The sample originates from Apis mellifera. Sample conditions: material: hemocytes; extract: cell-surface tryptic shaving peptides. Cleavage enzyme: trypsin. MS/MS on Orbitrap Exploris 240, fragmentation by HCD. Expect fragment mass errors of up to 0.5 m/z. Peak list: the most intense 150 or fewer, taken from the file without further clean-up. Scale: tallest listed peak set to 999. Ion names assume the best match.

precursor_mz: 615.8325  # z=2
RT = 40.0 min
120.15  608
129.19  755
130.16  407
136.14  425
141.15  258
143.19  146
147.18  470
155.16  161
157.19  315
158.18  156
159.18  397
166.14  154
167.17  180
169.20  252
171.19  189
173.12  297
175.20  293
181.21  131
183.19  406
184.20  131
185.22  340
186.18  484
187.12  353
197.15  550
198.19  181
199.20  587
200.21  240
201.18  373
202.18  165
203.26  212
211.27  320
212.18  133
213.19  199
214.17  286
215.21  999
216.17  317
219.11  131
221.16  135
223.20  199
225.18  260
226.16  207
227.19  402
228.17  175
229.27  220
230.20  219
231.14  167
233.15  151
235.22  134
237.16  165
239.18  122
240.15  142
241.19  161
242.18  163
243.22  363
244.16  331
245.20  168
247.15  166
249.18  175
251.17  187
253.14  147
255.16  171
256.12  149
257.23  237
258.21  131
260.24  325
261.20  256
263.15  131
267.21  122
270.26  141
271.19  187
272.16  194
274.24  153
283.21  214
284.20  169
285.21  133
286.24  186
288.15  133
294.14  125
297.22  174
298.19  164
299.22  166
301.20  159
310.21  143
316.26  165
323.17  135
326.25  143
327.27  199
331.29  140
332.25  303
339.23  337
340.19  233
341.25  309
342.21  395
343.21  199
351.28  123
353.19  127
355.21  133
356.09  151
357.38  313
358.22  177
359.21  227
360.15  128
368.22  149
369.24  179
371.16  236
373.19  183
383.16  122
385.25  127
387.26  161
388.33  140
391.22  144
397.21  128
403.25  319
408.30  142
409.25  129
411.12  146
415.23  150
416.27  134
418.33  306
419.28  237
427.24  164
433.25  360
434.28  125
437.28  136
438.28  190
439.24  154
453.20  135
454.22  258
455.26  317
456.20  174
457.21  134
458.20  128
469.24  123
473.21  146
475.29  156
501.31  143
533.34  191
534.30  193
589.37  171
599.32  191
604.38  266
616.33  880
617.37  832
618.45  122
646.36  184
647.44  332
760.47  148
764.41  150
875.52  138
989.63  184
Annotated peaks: 147.18 [y1 +K], 260.24 [y2 +L], 331.29 [y3 +A], 418.33 [y4 +S], 533.34 [y5 +D], 646.36 [y6 +L], 243.22 [b2 +EL], 357.38 [b3 +N], 129.19 [y1-H2O], 225.18 [b2-H2O], 339.23 [b3-H2O], 454.22 [b4-H2O], 455.26 [b4-NH3], 215.21 [a2]
Top hit: ELNDLLDSALK
Match confidence: 0.90
Competing matches: n/a
Mods: none
Monoisotopic mass: 1229.6503 Da
Explained intensity: 15%
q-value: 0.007
Observed mass: 1229.650 Da